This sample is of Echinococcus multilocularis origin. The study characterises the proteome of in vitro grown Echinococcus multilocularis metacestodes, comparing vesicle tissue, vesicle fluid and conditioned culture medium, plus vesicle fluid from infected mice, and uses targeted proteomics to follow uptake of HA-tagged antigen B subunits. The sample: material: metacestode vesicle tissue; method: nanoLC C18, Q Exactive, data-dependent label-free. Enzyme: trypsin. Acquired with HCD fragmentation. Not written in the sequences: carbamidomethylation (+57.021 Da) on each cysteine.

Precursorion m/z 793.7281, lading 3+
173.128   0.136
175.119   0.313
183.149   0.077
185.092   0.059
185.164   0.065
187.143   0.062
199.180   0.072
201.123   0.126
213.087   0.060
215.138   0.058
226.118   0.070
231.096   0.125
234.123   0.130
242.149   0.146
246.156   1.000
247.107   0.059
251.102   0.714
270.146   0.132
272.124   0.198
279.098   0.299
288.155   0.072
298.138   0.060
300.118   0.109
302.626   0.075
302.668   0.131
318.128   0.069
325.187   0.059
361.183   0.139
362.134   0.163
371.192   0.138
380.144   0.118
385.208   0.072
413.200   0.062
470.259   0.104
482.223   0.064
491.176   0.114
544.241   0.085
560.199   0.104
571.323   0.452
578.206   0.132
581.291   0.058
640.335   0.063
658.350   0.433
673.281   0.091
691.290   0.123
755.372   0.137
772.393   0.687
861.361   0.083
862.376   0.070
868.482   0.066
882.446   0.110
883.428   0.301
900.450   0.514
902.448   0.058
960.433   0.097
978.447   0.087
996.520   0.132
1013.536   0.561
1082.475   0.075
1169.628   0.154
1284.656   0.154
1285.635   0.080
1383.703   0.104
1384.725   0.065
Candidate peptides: {"DYTESISTVVDGVIQNSPIDAR": 0.99}
Molecular formula: C101H163N27O39 | Mass error: +1.0 ppm | Bonds covered: 12 of 21 | Protein's organism: Echinococcus multilocularis | Precursor neutral mass: 2378.162 Da
Annotated peaks: 175.119 is y1 | 246.156 is y2 | 361.183 is y3 | 571.323 is y5 | 658.350 is y6 | 772.393 is y7 | 900.450 is y8 | 1013.536 is y9 | 1169.628 is y11 | 1284.656 is y12 | 279.098 is b2 | 380.144 is b3 | 640.335 is y6-H2O | 755.372 is y7-NH3 | 882.446 is y8-H2O | 883.428 is y8-NH3 | 996.520 is y9-NH3 | 362.134 is b3-H2O | 491.176 is b4-H2O | 578.206 is b5-H2O | 691.290 is b6-H2O | 978.447 is b9-H2O | 251.102 is a2 | 173.128 is internal SI-CO | 185.092 is internal SP | 201.123 is internal SI | 213.087 is internal TE-H2O | 231.096 is internal TE | 242.149 is internal IQ | 270.146 is internal SIS-H2O | 272.124 is internal VDG | 288.155 is internal SIS | 300.118 is internal TES-H2O | 318.128 is internal TES | 371.192 is internal VVDG | 385.208 is internal DGVI | 413.200 is internal SPID